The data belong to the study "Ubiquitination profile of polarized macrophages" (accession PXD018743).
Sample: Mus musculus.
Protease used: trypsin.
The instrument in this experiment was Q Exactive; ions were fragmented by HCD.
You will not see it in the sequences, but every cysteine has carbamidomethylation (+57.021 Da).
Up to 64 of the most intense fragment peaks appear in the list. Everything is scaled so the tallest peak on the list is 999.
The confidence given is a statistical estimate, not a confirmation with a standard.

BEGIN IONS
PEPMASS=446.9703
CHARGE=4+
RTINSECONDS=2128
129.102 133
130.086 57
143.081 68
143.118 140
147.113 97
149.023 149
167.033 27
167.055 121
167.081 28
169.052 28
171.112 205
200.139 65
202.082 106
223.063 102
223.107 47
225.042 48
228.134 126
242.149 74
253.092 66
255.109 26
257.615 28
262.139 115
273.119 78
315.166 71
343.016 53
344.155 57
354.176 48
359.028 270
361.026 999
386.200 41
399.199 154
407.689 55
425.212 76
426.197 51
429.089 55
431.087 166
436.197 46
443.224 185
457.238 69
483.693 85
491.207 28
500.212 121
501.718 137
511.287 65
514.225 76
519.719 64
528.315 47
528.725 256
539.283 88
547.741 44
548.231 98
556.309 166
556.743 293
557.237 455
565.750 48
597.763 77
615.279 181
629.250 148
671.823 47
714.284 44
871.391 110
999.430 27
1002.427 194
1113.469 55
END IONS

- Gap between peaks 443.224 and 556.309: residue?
  Here the gap is 113.085, a match for leucine or isoleucine (L/I) with its residue mass of 113.084.

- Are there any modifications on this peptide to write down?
  Yes, report a diglycine remnant of ubiquitin on K10.

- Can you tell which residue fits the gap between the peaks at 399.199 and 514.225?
  The difference is 115.026, which corresponds to aspartate (D), residue mass 115.027.

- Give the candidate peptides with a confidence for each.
  1. VAASNIVQMK(gg)DDHDK, probability 99%

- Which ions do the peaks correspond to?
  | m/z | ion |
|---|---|
| 557.237 | y8-17^2+ |
| 556.743 | y8-18^2+ |
| 171.112 | b2 |
| 1002.427 | y7 |
| 443.224 | b5 |
| 615.279 | y9^2+ |
| 556.309 | b6 |
| 399.199 | y3 |
| 629.250 | y5 |
| 143.118 | a2 |
| 501.718 | y7^2+ |
| 129.102 | y1-18 |
| 228.134 | NI internal |
| 262.139 | y2 |
| 871.391 | y6 |
| 202.082 | SN internal |
| 147.113 | y1 |
| 539.283 | b6-17 |
| 273.119 | ASN internal |
| 425.212 | b5-18 |
| 514.225 | y4 |
| 242.149 | b3 |
| 315.166 | SNI internal |
| 143.081 | AA internal |
| 253.092 | DH internal |
| 200.139 | NI-28 internal |
| 130.086 | y1-17 |
| 344.155 | AASN internal |
| 1113.469 | y8-17 |
| 426.197 | b5-17 |
| 565.750 | y8^2+ |
| 528.315 | a6 |
| 671.823 | y10^2+ |
| 436.197 | y6^2+ |
| 386.200 | ASNI internal |
| 257.615 | y4^2+ |
| 255.109 | ASN-18 internal |